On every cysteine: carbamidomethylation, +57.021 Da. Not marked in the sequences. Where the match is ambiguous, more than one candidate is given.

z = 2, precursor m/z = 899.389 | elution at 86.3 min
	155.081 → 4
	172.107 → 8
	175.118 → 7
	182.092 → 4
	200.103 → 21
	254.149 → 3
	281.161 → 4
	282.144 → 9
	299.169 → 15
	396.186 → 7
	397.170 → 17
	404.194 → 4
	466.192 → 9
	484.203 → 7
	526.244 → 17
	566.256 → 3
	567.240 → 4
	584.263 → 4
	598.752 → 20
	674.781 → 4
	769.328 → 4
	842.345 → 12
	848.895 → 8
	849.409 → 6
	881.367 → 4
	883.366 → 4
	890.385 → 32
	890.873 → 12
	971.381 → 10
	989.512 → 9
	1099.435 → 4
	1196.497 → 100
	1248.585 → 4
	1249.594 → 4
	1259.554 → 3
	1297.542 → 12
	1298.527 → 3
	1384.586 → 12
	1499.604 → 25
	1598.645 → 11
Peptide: QAVDSTPQENSDGMYR
Match probability: 0.99
Intensity explained: 80%; Organism: Homo sapiens; Precursor neutral mass: 1796.763 Da; Residues whose order the peaks leave open: Q1-A2, N10-D12, G13-Y15
Matched peaks:
	155.081 → 4 (?)
	172.107 → 8 (a2)
	175.118 → 7 (y1)
	182.092 → 4 (b2-H2O)
	200.103 → 21 (b2)
	254.149 → 3 (?)
	281.161 → 4 (b3-H2O)
	282.144 → 9 (b3-NH3)
	299.169 → 15 (b3)
	396.186 → 7 (b4-H2O)
	397.170 → 17 (b4-NH3)
	404.194 → 4 (?)
	466.192 → 9 (?)
	484.203 → 7 (b5-NH3)
	526.244 → 17 (y4)
	566.256 → 3 (?)
	567.240 → 4 (?)
	584.263 → 4 (b6-H2O)
	598.752 → 20 (y10^2+)
	674.781 → 4 (?)
	769.328 → 4 (?)
	842.345 → 12 (y7)
	848.895 → 8 (?)
	849.409 → 6 (?)
	881.367 → 4 (?)
	883.366 → 4 (?)
	890.385 → 32 (precursor-H2O^2+)
	890.873 → 12 (precursor-NH3^2+)
	971.381 → 10 (y8)
	989.512 → 9 (?)
	1099.435 → 4 (y9)
	1196.497 → 100 (y10)
	1248.585 → 4 (?)
	1249.594 → 4 (?)
	1259.554 → 3 (?)
	1297.542 → 12 (y11)
	1298.527 → 3 (?)
	1384.586 → 12 (y12)
	1499.604 → 25 (y13)
	1598.645 → 11 (?)

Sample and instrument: Sample origin: Homo sapiens. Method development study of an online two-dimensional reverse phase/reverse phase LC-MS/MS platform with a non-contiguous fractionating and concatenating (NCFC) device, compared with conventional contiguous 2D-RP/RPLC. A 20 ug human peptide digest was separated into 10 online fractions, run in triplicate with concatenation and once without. Conditions of this sample: fraction: 02. Fragmentation type: HCD.